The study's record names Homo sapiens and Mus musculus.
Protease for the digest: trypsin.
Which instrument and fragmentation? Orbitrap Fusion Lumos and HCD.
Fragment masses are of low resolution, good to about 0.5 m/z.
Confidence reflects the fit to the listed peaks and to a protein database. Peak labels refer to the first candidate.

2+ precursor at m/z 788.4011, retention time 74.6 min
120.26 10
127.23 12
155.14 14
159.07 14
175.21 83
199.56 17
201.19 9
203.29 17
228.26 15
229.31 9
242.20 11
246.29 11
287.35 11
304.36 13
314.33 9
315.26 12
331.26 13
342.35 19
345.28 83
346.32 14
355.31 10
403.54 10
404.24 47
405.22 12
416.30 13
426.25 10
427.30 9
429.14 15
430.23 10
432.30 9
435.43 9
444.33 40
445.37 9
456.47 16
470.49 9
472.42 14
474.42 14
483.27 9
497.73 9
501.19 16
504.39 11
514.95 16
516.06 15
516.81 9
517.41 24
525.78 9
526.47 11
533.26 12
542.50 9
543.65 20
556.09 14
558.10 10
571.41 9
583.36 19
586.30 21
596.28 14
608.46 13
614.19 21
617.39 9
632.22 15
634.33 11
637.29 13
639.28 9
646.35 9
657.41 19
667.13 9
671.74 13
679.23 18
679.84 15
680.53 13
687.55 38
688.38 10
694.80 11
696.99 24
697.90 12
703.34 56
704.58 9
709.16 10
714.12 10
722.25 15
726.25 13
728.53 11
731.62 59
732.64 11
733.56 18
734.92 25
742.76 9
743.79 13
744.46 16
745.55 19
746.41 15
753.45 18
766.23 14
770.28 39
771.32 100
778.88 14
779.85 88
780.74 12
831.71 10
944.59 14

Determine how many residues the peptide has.
14 residues long.

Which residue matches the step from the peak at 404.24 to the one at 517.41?
Measured gap 113.17 versus residue mass 113.08: a match to leucine or isoleucine (L/I).

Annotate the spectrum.
159.07: imm W
175.21: y1+ or a2+
203.29: b2+
304.36: b3+
404.24: y3+
405.22: y3+ M+1
517.41: y4+
533.26: b6+
632.22: b7+
687.55: y12++
703.34: y5+
745.55: b8+
779.85: precursor-H2O++
831.71: y6+
944.59: y7+

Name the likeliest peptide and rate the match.
AMTGGDVLQWITQR
Match probability: 99%

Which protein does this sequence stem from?
Regulator of G-protein signaling 9 (Rgs9, O54828, Mus musculus), residues 49 to 62.

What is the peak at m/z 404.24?
The signal at m/z 404.24 corresponds to y3+, namely the last 3 residues (TQR), charge 1+.

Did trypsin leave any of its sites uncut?
The peptide contains none.